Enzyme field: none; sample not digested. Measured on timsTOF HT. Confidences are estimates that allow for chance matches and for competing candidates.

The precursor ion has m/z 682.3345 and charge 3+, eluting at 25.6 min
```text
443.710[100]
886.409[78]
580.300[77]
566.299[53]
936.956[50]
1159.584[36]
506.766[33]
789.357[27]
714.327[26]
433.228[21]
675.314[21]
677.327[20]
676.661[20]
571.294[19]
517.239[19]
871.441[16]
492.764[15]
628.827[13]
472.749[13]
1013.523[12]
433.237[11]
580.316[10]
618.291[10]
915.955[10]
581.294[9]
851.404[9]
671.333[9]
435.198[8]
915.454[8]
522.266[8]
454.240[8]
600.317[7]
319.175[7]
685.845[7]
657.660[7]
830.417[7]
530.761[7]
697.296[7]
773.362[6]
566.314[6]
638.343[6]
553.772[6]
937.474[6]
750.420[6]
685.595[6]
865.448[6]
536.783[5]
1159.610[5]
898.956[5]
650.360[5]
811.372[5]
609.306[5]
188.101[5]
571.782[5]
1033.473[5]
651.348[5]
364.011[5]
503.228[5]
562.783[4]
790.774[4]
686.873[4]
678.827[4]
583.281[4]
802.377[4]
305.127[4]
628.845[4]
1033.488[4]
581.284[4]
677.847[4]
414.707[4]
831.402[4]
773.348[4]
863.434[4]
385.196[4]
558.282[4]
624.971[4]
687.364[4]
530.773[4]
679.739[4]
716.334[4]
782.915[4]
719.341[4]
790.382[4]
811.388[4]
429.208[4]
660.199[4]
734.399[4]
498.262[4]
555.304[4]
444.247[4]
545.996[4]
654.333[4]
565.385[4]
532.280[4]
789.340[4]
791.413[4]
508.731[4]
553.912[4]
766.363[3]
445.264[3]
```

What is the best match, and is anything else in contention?
SQKVGHLDFFPNGGKEMPG
Confidence in the match: near certain, 99%

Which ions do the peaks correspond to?
- 618.29: y6
- 675.31: y7
- 789.36: y8
- 886.41: y9
- 443.71: y9 2+
- 1033.47: y10
- 517.24: y10 2+
- 773.36: y14 2+
- 851.40: y16 2+
- 915.45: y17 2+
- 319.18: b6 2+
- 750.42: b7
- 865.45: b8
- 433.23: b8 2+
- 506.77: b9 2+
- 1159.58: b10
- 580.30: b10 2+
- 628.83: b11 2+
- 685.85: b12 2+
- 871.44: b16 2+
- 936.96: b17 2+
- 435.20: y9-NH3 2+
- 508.73: y10-NH3 2+
- 571.29: b10-H2O 2+
- 571.78: b10-NH3 2+
- 677.33: b12-NH3 2+
- 188.10: a2
- 676.66: p-NH3 3+
- 454.24: int PNGGK
- 583.28: int PNGGKE
- 915.96: y17 2+ M+1